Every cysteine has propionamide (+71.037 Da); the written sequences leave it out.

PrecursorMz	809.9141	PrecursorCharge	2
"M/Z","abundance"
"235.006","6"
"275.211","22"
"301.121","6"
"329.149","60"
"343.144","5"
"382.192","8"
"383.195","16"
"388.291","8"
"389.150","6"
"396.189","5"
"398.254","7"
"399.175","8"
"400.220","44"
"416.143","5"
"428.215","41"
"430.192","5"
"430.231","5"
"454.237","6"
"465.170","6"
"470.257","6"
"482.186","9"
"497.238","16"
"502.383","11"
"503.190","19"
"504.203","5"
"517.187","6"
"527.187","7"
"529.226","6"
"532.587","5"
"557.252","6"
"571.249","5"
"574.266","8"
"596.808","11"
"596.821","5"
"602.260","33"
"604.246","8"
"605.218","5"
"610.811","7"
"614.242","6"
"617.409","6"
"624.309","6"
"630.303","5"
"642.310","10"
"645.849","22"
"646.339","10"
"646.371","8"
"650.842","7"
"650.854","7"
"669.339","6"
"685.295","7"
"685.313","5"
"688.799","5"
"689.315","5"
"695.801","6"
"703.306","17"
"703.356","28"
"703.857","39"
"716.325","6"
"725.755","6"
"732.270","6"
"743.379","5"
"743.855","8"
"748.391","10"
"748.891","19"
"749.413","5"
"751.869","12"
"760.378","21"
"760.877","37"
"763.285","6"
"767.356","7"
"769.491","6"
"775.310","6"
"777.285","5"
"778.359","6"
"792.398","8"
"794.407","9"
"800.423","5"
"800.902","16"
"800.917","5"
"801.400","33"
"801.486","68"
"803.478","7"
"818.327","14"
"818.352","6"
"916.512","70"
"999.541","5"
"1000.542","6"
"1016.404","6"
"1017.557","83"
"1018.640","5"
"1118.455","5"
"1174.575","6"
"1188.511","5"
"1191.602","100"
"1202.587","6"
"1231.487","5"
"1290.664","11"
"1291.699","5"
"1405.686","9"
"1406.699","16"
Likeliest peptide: VNDVCTN[Deamidated]GQDLIKK
Confidence: 99%
Precursor error: +6.4 ppm
Share of listed intensity explained: 65%
Backbone bonds with an ion: 10 of 13
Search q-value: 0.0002
Source protein: Spectrin alpha chain, non-erythrocytic 1 (SPTAN1, Q13813)
Organism: Homo sapiens
Measured neutral mass: 1617.814 Da
Interpreted peaks:
y2: 275.211
y3: 388.291
y7: 801.486
y8: 916.512
y9: 1017.557
y10: 1191.602
y11: 1290.664
y11(2+): 645.849
y12: 1405.686
y12(2+): 703.356
y13(2+): 760.378
b3: 329.149
b4: 428.215
b5: 602.260
b6: 703.306
b7: 818.327
b10: 1118.455
y9-H2O: 999.541
y9-NH3: 1000.542
y10-NH3: 1174.575
y13-NH3(2+): 751.869
b6-H2O: 685.295
a4: 400.220
a5: 574.266
parent-H2O(2+): 800.902
parent-NH3(2+): 801.400
int DVC: 389.150
int N[Deamidated]GQD: 416.143
int NDVC: 503.190
y12(2+) iso1: 703.857
y13(2+) iso1: 760.877
y12 iso1: 1406.699

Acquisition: Material from Homo sapiens was analysed. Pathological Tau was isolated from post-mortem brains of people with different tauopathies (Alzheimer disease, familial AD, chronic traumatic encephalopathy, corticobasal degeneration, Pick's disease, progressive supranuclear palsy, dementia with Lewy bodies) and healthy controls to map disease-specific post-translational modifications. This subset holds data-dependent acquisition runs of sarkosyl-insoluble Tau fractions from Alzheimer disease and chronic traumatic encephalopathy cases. Conditions of this sample: material: cerebral cortex; clinical group: Alzheimer disease; extract: sarkosyl-insoluble fraction. Proteins were subjected to digestion with trypsin. Recorded on timsTOF Pro.